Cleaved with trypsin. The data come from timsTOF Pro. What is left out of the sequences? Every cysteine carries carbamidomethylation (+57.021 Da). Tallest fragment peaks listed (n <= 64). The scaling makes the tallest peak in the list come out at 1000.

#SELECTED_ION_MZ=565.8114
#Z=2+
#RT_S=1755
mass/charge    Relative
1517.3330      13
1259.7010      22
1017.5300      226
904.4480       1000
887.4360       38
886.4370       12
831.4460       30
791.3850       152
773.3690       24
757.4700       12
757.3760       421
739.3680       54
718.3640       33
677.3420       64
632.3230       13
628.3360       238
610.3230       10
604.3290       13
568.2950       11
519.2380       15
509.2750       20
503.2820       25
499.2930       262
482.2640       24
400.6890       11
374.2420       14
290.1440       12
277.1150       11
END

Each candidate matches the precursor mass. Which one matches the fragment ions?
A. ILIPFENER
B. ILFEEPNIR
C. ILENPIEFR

Answer: B (ILFEEPNIR). Matched b and y ions stand at 3 for A, 9 for B and 3 for C.

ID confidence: 0.99
Peak identities: 499.2930 is y4; 628.3360 is y5; 757.3760 is y6; 904.4480 is y7; 1017.5300 is y8; 509.2750 is y8^2; 374.2420 is b3; 503.2820 is b4; 632.3230 is b5; 482.2640 is y4-17; 610.3230 is y5-18; 739.3680 is y6-18; 886.4370 is y7-18; 604.3290 is a5; 277.1150 is internal FE; 519.2380 is internal LFEE